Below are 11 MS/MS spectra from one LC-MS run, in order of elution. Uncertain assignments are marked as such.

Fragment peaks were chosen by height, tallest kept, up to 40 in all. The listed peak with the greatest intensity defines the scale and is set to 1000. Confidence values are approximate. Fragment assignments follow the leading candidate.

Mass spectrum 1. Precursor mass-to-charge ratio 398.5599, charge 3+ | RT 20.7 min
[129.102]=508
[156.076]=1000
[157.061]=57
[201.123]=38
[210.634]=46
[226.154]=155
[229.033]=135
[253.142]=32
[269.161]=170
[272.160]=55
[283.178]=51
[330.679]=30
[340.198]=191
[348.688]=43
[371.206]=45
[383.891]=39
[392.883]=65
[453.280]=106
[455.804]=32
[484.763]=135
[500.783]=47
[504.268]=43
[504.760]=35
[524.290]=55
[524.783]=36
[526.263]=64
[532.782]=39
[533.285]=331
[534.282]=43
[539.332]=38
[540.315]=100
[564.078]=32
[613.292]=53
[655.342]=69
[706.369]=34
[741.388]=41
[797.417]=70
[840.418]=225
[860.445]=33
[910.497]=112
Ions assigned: 156.08: y1 +H, 269.16: y2 +L, 340.20: y3 +A, 453.28: y4 +L, 540.32: y5 +S, 655.34: y6 +N[Deamidated], 840.42: y8 +GQ, 484.76: y9^2 +K, 533.29: y10^2 +P, 226.15: b2 +KP, 539.33: b5 +KGQ, 741.39: b7 +N[Deamidated]S, 524.29: y10-H2O^2, 392.88: p-NH3^3, 201.12: internal SL, 272.16: internal SLA, 283.18: internal PKG, 526.26: internal PKGQN[Deamidated], 613.29: internal PKGQN[Deamidated]S
Ranking:
  KPKGQN[Deamidated]SLALH (prob. 98%)

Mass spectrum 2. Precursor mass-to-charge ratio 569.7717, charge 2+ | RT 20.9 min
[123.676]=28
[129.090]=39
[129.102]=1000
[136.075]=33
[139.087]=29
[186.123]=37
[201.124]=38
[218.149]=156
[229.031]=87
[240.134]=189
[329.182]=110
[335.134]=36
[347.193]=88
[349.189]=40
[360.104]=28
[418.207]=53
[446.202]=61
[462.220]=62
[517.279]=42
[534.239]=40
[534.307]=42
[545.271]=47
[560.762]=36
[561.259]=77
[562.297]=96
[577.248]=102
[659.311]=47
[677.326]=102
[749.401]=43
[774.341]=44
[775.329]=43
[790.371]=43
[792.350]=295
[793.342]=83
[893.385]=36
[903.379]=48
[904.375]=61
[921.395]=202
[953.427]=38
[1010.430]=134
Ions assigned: 218.15: y2 +KA, 347.19: y3 +E, 462.22: y4 +D, 577.25: y5 +N[Deamidated], 790.37: y7 +NV, 953.43: y8 +Y, 1010.43: y9 +G, 186.12: b2 +KG, 349.19: b3 +Y, 562.30: b5 +NV, 677.33: b6 +N[Deamidated], 792.35: b7 +D, 921.40: b8 +E, 201.12: y2-NH3, 329.18: y3-H2O, 446.20: b4-NH3, 545.27: b5-NH3, 659.31: b6-H2O, 774.34: b7-H2O, 775.33: b7-NH3, 903.38: b8-H2O, 904.38: b8-NH3, 534.31: a5, 560.76: p-H2O^2, 561.26: p-NH3^2, 335.13: internal GYN, 360.10: internal N[Deamidated]DE, 136.08: imm. Y
Ranking:
  KGYNVN[Deamidated]DEKA (prob. 99%)

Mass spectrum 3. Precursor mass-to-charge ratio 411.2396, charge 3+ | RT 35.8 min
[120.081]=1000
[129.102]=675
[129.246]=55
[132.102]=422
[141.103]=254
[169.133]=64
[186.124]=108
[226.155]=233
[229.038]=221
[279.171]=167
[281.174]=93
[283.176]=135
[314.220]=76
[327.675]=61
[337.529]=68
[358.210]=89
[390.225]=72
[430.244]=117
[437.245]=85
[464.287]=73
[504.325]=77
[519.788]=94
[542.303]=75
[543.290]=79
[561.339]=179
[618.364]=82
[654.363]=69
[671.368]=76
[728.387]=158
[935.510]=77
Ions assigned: 132.10: y1 +L, 279.17: y2 +F, 504.33: y4 +PK, 561.34: y5 +G, 281.17: y5^2, 186.12: b2 +GK, 314.22: b3 +K, 671.37: b6 +LED, 728.39: b7 +G, 327.68: b6-NH3^2, 542.30: b10-NH3^2, 226.16: internal PK, 283.18: internal GPK, 430.24: internal GPKF, 120.08: imm. F
Ranking:
  GKKLEDGPKFL (prob. 65%)
  [Carbamidomethyl]-KKLEDGPKFL (prob. 10%)
  KK[Carbamidomethyl]LEDGPKFL (prob. 5%)
  anything else (prob. 20%)

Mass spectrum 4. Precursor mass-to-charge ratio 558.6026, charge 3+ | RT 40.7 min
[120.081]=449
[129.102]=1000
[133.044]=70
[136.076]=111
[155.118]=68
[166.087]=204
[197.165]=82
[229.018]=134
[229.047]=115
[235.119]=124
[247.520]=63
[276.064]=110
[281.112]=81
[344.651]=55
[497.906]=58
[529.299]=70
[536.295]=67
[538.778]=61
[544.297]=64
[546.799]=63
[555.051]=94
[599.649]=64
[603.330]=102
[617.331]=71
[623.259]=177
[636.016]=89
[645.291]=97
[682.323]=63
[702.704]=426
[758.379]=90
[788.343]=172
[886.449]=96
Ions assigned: 166.09: y1 +F, 281.11: y2 +D, 788.34: y6, 529.30: b5, 886.45: b8 +KND, 617.33: b11^2 +PHL, 623.26: internal PHLC[Carbamidomethyl]D, 120.08: imm. F, 133.04: imm. C(cam)
Ranking:
  KLATDKNDPHLC[Carbamidomethyl]DF (prob. 90%)

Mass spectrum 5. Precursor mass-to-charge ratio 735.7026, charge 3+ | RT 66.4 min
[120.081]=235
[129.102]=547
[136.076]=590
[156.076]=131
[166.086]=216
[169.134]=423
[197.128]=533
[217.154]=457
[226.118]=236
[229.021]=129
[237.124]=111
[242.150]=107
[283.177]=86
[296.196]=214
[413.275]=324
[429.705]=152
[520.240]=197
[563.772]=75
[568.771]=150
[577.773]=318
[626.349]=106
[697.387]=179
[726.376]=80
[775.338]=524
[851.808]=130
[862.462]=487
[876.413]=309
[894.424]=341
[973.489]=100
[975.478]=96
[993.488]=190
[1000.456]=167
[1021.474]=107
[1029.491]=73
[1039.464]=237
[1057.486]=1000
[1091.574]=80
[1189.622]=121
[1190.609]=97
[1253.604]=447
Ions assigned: 166.09: y1 +F, 237.12: y2 +A, 862.46: y8, 1091.57: y10 +TQ, 775.34: b8, 1000.46: b10 +PQ, 973.49: y9-NH3, 1029.49: y20-H2O^2, 975.48: b19-H2O^2, 283.18: internal PGK, 626.35: internal PGKLTE, 120.08: imm. F
Ranking:
  KMADSGGQPQLTQPGKLTEAF isolated at M+1 (prob. 90%)

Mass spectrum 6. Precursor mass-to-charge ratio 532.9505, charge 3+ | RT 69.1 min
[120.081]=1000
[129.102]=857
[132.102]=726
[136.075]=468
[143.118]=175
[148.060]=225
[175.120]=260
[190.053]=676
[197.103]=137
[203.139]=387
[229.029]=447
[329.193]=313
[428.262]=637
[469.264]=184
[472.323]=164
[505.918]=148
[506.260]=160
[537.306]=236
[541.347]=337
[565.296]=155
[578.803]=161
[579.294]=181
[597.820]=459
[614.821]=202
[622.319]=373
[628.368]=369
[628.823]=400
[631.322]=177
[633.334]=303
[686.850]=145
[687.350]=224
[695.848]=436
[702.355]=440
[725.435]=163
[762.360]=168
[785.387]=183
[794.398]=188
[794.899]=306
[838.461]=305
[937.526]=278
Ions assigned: 132.10: y1 +L, 203.14: y2 +A, 537.31: b4, 838.46: b7 +PGF, 937.53: b8 +V, 469.26: b8^2, 597.82: b10^2 +EQ, 633.33: b11^2 +A, 120.08: imm. F
Ranking:
  KTH[Carbamidomethyl]LPGFVEQAEAL (prob. 70%)
  anything else (prob. 30%)

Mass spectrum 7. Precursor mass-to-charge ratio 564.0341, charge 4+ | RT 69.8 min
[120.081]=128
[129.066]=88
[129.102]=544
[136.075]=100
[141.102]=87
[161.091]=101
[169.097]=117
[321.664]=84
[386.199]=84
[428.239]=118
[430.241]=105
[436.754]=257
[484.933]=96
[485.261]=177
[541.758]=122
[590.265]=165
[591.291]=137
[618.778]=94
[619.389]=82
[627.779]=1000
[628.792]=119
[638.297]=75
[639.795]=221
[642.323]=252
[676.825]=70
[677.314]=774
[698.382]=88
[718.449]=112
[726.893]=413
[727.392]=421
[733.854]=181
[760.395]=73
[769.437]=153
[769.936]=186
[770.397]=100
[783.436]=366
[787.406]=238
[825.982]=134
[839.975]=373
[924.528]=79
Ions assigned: 638.30: y6, 627.78: y11^2, 677.31: y12^2 +V, 733.85: y13^2 +I, 590.27: y16^3 +GMN, 787.41: b7, 618.78: y11-H2O^2, 770.40: b7-NH3, 120.08: imm. F
Ranking:
  KVKEGMNIVEAMERFGSRN[Deamidated]G (prob. 80%)
  anything else (prob. 20%)

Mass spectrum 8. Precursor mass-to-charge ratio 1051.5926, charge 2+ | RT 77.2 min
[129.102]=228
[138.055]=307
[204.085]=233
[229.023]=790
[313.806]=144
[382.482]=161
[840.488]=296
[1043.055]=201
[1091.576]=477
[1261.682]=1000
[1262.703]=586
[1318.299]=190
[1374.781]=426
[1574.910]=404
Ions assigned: 1091.58: y10, 1261.68: y12 +GL, 1374.78: y13 +I, 840.49: b8
Ranking:
  KVNNASLIGLGYTQTLRPGV isolated at M+1 (prob. 60%)
  anything else (prob. 40%)

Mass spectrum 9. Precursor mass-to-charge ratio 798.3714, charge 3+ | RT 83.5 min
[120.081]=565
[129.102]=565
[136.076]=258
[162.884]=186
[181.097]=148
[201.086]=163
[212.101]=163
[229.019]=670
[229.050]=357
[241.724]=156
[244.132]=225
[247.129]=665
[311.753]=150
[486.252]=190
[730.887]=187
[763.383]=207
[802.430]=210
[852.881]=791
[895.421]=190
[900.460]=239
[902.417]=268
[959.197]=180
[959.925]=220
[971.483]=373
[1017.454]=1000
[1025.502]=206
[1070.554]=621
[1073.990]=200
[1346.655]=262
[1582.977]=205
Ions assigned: 247.13: y2 +LD, 244.13: b2 +KD, 900.46: b9, 971.48: b10 +A, 486.25: b10^2, 1070.55: b11 +V, 1346.66: b13 +FE, 852.88: b17^2, 902.42: b18^2 +V, 959.93: b19^2 +D, 1017.45: b20^2 +D, 1073.99: b21^2 +L, 120.08: imm. F
Ranking:
  KDKPSGDTAAVFEEGGDVDDLLD (prob. 90%)

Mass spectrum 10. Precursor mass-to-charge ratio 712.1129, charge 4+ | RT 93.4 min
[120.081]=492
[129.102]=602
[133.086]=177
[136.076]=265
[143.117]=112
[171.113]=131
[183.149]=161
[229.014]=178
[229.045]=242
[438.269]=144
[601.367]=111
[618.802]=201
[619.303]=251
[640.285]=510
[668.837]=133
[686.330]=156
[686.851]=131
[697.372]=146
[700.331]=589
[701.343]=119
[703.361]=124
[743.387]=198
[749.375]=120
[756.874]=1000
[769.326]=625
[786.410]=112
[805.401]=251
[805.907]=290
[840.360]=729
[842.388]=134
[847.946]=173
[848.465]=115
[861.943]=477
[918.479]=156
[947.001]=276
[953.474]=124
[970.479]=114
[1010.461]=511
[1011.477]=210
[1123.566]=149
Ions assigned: 640.29: y5, 769.33: y6 +E, 840.36: y7 +A, 1010.46: y9 +GL, 1123.57: y10 +L, 970.48: b9, 618.80: b11^2 +HE, 700.33: b12^2 +Y, 756.87: b13^2 +L, 805.40: b14^2 +P, 861.94: b15^2 +I, 918.48: b16^2 +L, 947.00: b17^2 +G, 953.47: b9-NH3, 143.12: internal LG-CO, 171.11: internal LG, 120.08: imm. F, 136.08: imm. Y, 619.30: b11^2 M+1, 805.91: b14^2 M+1
Ranking:
  KIANDNSLNHEYLPILGLAEFRSC[Carbamidomethyl]A (prob. 90%)

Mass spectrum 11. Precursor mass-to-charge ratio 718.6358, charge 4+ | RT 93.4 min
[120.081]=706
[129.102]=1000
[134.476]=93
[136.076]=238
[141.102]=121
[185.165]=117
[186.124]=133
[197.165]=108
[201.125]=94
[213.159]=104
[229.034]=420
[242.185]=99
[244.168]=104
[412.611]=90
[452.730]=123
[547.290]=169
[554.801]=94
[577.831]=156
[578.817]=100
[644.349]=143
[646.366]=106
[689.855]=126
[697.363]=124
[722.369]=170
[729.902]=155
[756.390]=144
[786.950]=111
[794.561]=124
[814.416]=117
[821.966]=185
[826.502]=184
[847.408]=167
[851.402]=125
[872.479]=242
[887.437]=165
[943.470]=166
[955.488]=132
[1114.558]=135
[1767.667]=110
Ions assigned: 646.37: y6, 729.90: y14^2, 821.97: y16^2 +AL, 872.48: y17^2 +T, 186.12: b1 +[Carbamidomethyl]-K, 547.29: b4 +VDF, 644.35: b5 +P, 887.44: b7 +QD, 201.13: y2-NH3, 120.08: imm. F
Ranking:
  [Carbamidomethyl]-KVDFPQDQLTALTGRIQEAGTEVVKA (prob. 25%)
  KVD[Carbamidomethyl]FPQDQLTALTGRIQEAGTEVVKA (prob. 5%)
  anything else (prob. 70%)
The site of the modification is ambiguous.

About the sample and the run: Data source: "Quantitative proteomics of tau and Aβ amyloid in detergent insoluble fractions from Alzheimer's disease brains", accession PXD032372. The sample was taken from Homo sapiens. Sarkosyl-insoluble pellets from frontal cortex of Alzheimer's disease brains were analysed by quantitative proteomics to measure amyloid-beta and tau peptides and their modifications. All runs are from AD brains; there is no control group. The sample: material: frontal cortex; clinical group: Alzheimer's disease. Peptides were generated by digestion with Lys-N. Instrument = Orbitrap Eclipse; fragmentation = HCD.